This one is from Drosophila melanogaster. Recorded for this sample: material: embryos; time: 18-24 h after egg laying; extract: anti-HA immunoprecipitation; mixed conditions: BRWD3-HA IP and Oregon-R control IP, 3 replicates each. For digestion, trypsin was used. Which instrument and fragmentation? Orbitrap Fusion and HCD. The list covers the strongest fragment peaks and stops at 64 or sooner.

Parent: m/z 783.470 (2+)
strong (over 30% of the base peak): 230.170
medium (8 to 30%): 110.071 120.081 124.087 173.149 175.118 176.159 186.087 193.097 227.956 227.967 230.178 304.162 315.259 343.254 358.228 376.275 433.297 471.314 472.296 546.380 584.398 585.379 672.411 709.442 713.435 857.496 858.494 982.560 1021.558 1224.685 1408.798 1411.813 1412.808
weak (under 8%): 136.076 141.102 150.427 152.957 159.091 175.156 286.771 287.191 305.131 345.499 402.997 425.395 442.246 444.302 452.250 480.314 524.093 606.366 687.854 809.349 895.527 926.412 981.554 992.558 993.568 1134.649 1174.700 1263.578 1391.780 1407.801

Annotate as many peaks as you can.
376.275,y1+ +K(+229.16)
433.297,y2+ +G
546.380,y3+ +I
709.442,y4+ +Y
981.554,y7+ +SGQ
343.254,b1+ +(+229.16)-I
472.296,b2+ +E
585.379,b3+ +L
672.411,b4+ +S
857.496,b6+ +GQ
315.259,a1+
444.302,a2+
136.076,immonium Y
230.170,tag ion

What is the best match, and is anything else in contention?
* (+229.16)-IELSGQYIGK(+229.16) (confidence 99%)